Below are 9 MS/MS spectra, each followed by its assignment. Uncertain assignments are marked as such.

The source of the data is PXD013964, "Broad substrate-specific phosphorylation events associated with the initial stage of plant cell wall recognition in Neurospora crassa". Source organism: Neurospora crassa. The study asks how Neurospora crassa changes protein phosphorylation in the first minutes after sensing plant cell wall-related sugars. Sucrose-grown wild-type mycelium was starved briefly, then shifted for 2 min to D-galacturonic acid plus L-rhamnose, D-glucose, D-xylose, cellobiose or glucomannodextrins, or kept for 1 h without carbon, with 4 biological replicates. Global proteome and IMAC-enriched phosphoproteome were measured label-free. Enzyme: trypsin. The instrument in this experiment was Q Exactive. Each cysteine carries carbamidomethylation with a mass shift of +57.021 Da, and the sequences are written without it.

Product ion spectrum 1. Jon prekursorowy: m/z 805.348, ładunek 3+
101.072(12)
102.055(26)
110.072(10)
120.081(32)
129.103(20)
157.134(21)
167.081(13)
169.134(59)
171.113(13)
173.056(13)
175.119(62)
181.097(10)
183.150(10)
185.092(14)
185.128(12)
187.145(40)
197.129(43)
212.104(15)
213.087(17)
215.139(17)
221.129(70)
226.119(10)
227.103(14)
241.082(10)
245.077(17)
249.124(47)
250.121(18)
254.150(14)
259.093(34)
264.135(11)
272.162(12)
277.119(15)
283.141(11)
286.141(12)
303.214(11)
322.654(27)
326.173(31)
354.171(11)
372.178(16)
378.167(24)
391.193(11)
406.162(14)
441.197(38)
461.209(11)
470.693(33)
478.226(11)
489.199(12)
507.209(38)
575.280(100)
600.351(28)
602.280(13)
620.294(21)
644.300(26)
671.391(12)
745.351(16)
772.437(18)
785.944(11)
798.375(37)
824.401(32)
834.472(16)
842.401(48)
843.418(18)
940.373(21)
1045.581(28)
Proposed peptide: TFEEILGDEPVEDPTS[+79.9663]PSTDR
Chance of being right: 99%
PTMs: phosphorylation on S16
Molecular formula: C99H153N24O44P
Species: Neurospora crassa
Identified fragments: 102.06 [immonium E], 120.08 [immonium F], 167.08 [PS-H2O internal], 169.13 [PV-CO internal], 171.11 [LG internal], 173.06 [GD internal], 175.12 [y1], 185.09 [PS internal], 197.13 [PV internal], 213.09 [DP internal], 221.13 [a2], 227.10 [EP internal], 241.08 [EE-H2O internal], 245.08 [DE internal], 249.12 [b2], 259.09 [EE internal], 277.12 [FE internal], 286.14 [LGD internal], 322.65 [y6-H3PO4 2+], 326.17 [EPV internal], 372.18 [EEI internal], 378.17 [b3], 391.19 [y3], 406.16 [FEE internal], 441.20 [DEPV internal], 470.69 [y8 2+], 478.23 [y4], 489.20 [b4-H2O], 507.21 [b4], 575.28 [y5], 602.28 [b5-H2O], 620.29 [b5], 644.30 [y6-H3PO4], 745.35 [y7-H3PO4], 842.40 [y8-H3PO4], 940.37 [y8]

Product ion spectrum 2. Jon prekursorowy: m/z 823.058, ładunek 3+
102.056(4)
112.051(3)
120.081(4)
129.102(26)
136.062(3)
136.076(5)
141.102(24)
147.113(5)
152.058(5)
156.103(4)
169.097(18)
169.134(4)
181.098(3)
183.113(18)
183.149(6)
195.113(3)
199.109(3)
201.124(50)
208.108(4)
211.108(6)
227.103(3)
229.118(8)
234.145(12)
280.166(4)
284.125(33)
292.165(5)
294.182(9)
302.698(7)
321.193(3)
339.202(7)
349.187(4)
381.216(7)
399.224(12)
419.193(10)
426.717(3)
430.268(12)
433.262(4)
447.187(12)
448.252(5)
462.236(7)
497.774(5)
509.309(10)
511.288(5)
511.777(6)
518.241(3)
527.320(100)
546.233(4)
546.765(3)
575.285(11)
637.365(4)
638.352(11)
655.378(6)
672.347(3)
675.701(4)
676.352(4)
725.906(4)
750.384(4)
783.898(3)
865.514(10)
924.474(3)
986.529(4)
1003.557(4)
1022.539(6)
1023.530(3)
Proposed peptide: EVPADYKPPT[+79.9663]AVSS[+79.9663]PIQPPVSK
Chance of being right: 40%
Other contenders: EVPADYKPPTAVS[+79.9663]S[+79.9663]PIQPPVSK (prob. 25%); EVPADYKPPT[+79.9663]AVS[+79.9663]SPIQPPVSK (prob. 15%)
Localization is not certain.
Species: Neurospora crassa
Identified fragments, assuming the first: 102.06 [a1], 129.10 [y1-H2O], 136.08 [immonium Y], 141.10 [PA-CO internal], 147.11 [y1], 169.10 [PA internal], 195.11 [PP internal], 201.12 [a2], 211.11 [b2-H2O], 229.12 [b2], 234.15 [y2], 284.13 [PAD internal], 292.17 [YK internal], 294.18 [PPV internal], 339.20 [PIQ internal], 381.22 [PPVS internal], 430.27 [y4], 433.26 [y8 2+], 447.19 [PADY internal], 509.31 [y5-H2O], 511.29 [y10-H3PO4 2+], 527.32 [y5], 546.23 [PPT[+79.9663]AV internal], 575.29 [PADYK internal], 637.37 [y6-H2O], 638.35 [y6-NH3], 655.38 [y6], 783.90 [y15-H3PO4 2+], 865.51 [y8]

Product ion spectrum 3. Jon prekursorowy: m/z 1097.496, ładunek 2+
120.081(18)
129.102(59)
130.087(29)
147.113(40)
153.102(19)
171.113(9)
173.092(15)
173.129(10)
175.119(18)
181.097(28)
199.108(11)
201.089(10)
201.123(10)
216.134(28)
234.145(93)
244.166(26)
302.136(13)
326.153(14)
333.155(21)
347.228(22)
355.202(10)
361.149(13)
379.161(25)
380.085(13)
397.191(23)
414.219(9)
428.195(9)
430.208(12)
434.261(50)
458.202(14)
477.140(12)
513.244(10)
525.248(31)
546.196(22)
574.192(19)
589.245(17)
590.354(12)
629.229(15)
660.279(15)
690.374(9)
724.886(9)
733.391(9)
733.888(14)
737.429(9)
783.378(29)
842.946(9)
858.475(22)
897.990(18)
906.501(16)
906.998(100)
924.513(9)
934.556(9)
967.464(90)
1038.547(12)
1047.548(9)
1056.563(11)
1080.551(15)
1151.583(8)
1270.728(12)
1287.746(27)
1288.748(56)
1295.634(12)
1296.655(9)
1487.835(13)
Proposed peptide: FDLS[+79.9663]PTGTGSALPSPGQYYR
Chance of being right: 65%
Other contenders: FDLSPTGT[+79.9663]GSALPSPGQYYR (prob. 15%); FDLSPT[+79.9663]GTGSALPSPGQYYR (prob. 5%)
Localization is not certain.
Species: Neurospora crassa
Identified fragments, assuming the first: 120.08 [immonium F], 175.12 [y1], 783.38 [y6], 967.46 [y8], 1080.55 [y9], 1151.58 [y10], 1295.63 [y12]

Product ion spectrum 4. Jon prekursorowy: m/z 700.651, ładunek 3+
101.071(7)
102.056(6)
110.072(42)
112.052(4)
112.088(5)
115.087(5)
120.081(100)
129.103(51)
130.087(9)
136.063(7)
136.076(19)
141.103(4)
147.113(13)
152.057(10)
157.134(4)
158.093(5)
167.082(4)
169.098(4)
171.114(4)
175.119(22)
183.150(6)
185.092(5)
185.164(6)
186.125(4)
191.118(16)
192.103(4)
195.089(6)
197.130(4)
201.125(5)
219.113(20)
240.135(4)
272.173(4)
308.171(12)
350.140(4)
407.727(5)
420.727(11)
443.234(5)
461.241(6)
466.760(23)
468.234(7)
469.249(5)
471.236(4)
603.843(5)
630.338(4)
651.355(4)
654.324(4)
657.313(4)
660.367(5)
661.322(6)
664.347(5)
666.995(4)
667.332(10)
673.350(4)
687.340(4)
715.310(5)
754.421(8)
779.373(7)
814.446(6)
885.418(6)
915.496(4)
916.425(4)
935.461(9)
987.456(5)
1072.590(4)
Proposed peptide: LGHYEGLDFSS[+79.9663]PQKEGQK
Chance of being right: 70%
Other contenders: LGHYEGLDFS[+79.9663]SPQKEGQK (prob. 20%)
Localization is not certain.
Species: Neurospora crassa
Identified fragments, assuming the first: 101.07 [immonium Q], 102.06 [immonium E], 110.07 [immonium H], 120.08 [immonium F], 129.10 [y1-H2O], 130.09 [y1-NH3], 136.08 [immonium Y], 147.11 [y1], 171.11 [b2], 308.17 [b3], 407.73 [y7 2+], 443.23 [y4-H2O], 461.24 [y4], 471.24 [b4], 657.31 [b6], 673.35 [y12-H3PO4 2+], 814.45 [y7], 885.42 [b8], 916.43 [y16-H3PO4 2+]

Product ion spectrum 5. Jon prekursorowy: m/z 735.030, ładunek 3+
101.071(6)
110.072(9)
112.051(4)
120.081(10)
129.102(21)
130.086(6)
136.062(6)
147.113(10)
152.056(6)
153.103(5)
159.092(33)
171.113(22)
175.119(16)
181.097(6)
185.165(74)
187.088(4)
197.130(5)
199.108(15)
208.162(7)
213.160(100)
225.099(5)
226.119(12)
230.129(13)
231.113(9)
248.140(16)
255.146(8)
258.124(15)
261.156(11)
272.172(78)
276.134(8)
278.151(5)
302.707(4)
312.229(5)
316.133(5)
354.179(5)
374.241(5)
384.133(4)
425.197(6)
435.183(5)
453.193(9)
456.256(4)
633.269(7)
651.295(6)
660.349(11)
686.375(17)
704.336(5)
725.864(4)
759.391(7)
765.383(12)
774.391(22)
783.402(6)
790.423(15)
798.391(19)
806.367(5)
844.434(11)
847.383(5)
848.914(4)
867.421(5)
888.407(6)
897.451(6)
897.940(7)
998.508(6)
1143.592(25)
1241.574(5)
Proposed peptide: VLVPTPMSHPQQPSGPPT[+79.9663]PR
Chance of being right: 65%
Other contenders: VLVPTPMSHPQQPS[+79.9663]GPPTPR (prob. 25%)
Localization is not certain.
Species: Neurospora crassa
Identified fragments, assuming the first: 101.07 [immonium Q], 110.07 [immonium H], 171.11 [PT-CO internal], 175.12 [y1], 181.10 [PT-H2O internal], 185.17 [a2], 197.13 [VP internal], 199.11 [PT internal], 213.16 [b2], 225.10 [SH internal], 226.12 [PQ internal], 255.15 [y2-NH3], 272.17 [y2], 312.23 [b3], 316.13 [PMS internal], 354.18 [PQQ internal], 435.18 [y3-H2O], 453.19 [y3], 651.30 [PTPMSH internal], 790.42 [y8-H3PO4], 798.39 [y15-H3PO4 2+], 847.38 [y15 2+], 848.91 [y16-H3PO4 2+], 888.41 [y8], 897.45 [y17-H3PO4 2+], 1143.59 [y11-H3PO4], 1241.57 [y11]

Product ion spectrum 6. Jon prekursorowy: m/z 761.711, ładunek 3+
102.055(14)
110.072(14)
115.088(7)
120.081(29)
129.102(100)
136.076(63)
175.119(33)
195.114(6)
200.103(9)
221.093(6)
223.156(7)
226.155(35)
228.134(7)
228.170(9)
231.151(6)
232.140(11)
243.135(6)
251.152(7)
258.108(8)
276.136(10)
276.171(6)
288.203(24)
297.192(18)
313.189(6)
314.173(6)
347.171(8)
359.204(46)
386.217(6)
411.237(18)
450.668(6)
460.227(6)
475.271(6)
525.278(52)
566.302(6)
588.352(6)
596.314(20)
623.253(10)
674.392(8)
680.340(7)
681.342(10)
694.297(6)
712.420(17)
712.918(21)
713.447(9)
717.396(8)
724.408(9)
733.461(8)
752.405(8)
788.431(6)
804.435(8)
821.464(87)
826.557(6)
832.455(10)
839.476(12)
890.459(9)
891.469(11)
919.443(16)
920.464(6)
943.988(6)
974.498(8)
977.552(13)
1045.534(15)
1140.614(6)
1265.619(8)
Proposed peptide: KFQALEAEGAYGVPKAPS[+79.9663]PSR
Chance of being right: 99%
PTMs: phosphorylation on S18
Molecular formula: C99H156N27O33P
Species: Neurospora crassa
Identified fragments: 102.06 [immonium E], 120.08 [immonium F], 136.08 [immonium Y], 175.12 [y1], 200.10 [QA internal], 221.09 [YG internal], 226.16 [PK internal], 243.14 [LE internal], 258.11 [AEG internal], 276.14 [FQ internal], 276.17 [b2], 297.19 [PKA internal], 313.19 [QAL internal], 314.17 [ALE internal], 347.17 [FQA internal], 359.20 [y3], 386.22 [b3-H2O], 411.24 [y8-H3PO4 2+], 460.23 [y8 2+], 475.27 [b4], 525.28 [y5-H3PO4], 588.35 [b5], 596.31 [y6-H3PO4], 623.25 [y5], 694.30 [y6], 717.40 [b6], 724.41 [y7-H3PO4], 788.43 [b7], 821.46 [y8-H3PO4], 891.47 [y18-H3PO4 2+], 919.44 [y8], 974.50 [b9], 977.55 [y10-H3PO4], 1045.53 [b10], 1140.61 [y11-H3PO4], 1265.62 [b12]

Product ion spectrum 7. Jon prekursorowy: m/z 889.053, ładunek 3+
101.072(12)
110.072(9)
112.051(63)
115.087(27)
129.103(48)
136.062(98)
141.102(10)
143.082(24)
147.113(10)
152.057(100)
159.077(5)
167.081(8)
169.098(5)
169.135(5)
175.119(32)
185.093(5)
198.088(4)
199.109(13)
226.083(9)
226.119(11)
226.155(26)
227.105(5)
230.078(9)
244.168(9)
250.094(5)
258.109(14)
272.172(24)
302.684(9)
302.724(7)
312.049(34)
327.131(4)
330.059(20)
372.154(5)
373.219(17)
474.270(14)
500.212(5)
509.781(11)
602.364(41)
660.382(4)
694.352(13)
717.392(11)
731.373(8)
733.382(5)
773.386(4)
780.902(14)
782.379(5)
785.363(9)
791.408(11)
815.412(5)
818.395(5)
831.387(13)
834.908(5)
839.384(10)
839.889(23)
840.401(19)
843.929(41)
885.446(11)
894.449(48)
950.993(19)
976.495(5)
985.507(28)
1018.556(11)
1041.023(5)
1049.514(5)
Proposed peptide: AADNQS[+79.9663]LTGS[+79.9663]VRDGDTSLDKTPTR
Chance of being right: 99%
PTMs: phosphorylation on S6 and phosphorylation on S10
Molecular formula: C100H171N33O48P2
Species: Neurospora crassa
Identified fragments: 101.07 [immonium Q], 115.09 [a2], 143.08 [b2], 175.12 [y1], 258.11 [b3], 372.15 [b4], 373.22 [y3], 474.27 [y4], 500.21 [b5], 509.78 [y9 2+], 602.36 [y5], 717.39 [y6], 731.37 [y13 2+], 780.90 [y14 2+], 815.41 [y15-H3PO4 2+], 843.93 [y16-H3PO4 2+], 894.45 [y17-H3PO4 2+], 950.99 [y18-H3PO4 2+], 1018.56 [y9]

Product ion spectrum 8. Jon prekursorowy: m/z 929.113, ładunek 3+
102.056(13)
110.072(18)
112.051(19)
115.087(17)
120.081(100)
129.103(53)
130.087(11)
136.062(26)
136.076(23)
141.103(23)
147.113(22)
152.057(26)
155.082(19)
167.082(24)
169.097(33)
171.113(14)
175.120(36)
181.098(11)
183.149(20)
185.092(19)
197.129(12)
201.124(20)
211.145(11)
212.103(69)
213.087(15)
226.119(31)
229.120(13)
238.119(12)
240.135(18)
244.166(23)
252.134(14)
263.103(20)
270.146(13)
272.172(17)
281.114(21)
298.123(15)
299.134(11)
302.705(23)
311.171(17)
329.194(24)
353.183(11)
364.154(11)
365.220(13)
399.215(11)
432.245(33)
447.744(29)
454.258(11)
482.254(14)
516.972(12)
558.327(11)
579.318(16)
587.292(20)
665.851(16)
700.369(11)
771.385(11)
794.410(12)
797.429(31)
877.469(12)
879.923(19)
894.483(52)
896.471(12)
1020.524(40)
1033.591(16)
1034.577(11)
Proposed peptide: FDTPGPLSENVLSPNVGS[+79.9663]PPLGSNGPR
Chance of being right: 90%
PTMs: phosphorylation on S18
Molecular formula: C118H186N33O43P
Species: Neurospora crassa
Identified fragments: 102.06 [immonium E], 120.08 [immonium F], 175.12 [y1], 252.13 [PGP internal], 263.10 [b2], 272.17 [y2], 299.13 [SPN internal], 311.17 [PNV internal], 329.19 [y3], 353.18 [TPGP internal], 364.15 [b3], 365.22 [PGPL internal], 399.22 [y8 2+], 447.74 [y9 2+], 482.25 [y10-H3PO4 2+], 587.29 [y6], 665.85 [y14-H3PO4 2+], 700.37 [y7], 797.43 [y8], 894.48 [y9], 1020.52 [y11-H3PO4]

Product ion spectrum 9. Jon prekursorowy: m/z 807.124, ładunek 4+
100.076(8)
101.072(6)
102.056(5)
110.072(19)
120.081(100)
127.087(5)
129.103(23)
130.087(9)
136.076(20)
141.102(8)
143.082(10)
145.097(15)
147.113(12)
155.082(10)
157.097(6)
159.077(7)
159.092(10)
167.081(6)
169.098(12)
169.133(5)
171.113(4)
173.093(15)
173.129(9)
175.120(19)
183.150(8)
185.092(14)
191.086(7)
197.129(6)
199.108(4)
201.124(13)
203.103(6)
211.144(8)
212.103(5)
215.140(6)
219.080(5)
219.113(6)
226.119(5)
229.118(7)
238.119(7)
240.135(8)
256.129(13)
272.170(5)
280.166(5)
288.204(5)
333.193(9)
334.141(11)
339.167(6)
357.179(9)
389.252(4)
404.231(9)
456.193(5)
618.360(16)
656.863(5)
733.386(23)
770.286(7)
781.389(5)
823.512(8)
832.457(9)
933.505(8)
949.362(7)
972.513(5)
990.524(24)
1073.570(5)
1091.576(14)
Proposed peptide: ATTTAT[+79.9663]PPHNDSADDLFADLTGTVDQTTIR
Chance of being right: 60%
Other contenders: ATTTATPPHNDS[+79.9663]ADDLFADLTGTVDQTTIR (prob. 20%); ATT[+79.9663]TATPPHNDSADDLFADLTGTVDQTTIR (prob. 5%)
Localization is not certain.
Species: Neurospora crassa
Identified fragments, assuming the first: 101.07 [immonium Q], 110.07 [immonium H], 120.08 [immonium F], 145.10 [a2], 155.08 [b2-H2O], 159.08 [SA internal], 173.09 [b2], 173.13 [TV-CO internal], 175.12 [y1], 185.09 [TT-H2O internal], 197.13 [LT-H2O internal], 201.12 [TV internal], 203.10 [TT internal], 215.14 [LT internal], 219.11 [FA internal], 229.12 [DL internal], 256.13 [b3-H2O], 288.20 [y2], 334.14 [FAD internal], 357.18 [b4-H2O], 389.25 [y3], 618.36 [y5], 733.39 [y6], 832.46 [y7], 933.51 [y8], 972.51 [y9-H2O], 990.52 [y9], 1073.57 [y10-H2O], 1091.58 [y10]